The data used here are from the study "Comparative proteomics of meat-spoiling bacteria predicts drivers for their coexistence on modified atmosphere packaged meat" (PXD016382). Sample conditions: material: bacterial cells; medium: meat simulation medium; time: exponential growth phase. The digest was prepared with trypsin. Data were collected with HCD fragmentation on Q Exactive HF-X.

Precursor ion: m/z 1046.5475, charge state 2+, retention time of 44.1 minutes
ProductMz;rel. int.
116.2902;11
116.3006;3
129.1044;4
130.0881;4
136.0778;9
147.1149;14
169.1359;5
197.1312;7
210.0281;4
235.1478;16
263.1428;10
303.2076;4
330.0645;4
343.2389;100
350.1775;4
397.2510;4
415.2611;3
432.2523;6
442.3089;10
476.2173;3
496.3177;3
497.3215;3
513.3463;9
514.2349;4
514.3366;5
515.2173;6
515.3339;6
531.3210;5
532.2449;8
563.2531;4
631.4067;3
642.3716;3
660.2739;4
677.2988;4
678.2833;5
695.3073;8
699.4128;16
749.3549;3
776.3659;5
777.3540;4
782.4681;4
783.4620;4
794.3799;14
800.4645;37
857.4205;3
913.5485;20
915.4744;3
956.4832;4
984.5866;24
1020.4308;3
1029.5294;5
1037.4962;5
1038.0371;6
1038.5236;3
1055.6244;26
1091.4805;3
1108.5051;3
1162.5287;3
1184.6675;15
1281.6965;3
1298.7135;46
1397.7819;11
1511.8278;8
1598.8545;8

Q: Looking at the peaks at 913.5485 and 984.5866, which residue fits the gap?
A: A difference of 71.0381 is observed; it matches alanine (A), residue mass 71.0371.

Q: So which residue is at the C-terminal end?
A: Lysine, symbol K.

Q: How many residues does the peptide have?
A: It contains 21 residues.

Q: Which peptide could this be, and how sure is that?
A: VYSGSSNVNEAAITGEAVPVK
P(correct): 99%

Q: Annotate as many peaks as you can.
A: y1+ +K (147.1149) | y3+ +PV (343.2389) | y4+ +V (442.3089) | y5+ +A (513.3463) | y7+ +GE (699.4128) | y8+ +T (800.4645) | y9+ +I (913.5485) | y10+ +A (984.5866) | y11+ +A (1055.6244) | y12+ +E (1184.6675) | y13+ +N (1298.7135) | y14+ +V (1397.7819) | y15+ +N (1511.8278) | y16+ +S (1598.8545) | y19++ +SGS (915.4744) | b2+ +VY (263.1428) | b3+ +S (350.1775) | b7+ (695.3073) | b8+ +V (794.3799) | b11+ +NEA (1108.5051) | y1-H2O+ (129.1044) | y1-NH3+ (130.0881) | y5-NH3+ (496.3177) | y13-NH3+ (1281.6965) | b5-H2O+ (476.2173) | b6-H2O+ (563.2531) | b7-H2O+ (677.2988) | b7-NH3+ (678.2833) | b8-H2O+ (776.3659) | b8-NH3+ (777.3540) | b11-NH3+ (1091.4805) | a2+ (235.1478) | p-NH3++ (1038.0371) | int. VP-CO (169.1359) | int. VP (197.1312) | Imm-Y (136.0778)

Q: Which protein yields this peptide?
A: Probable cadmium-transporting ATPase (CNY62_07140, A0A1D2KXA6, Brochothrix thermosphacta), residues 236 to 256 (shared; other genes: 1).

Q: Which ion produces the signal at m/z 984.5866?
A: m/z 984.5866: y10+, the last 10 residues (AITGEAVPVK), charge 1+.

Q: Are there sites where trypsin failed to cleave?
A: There are none.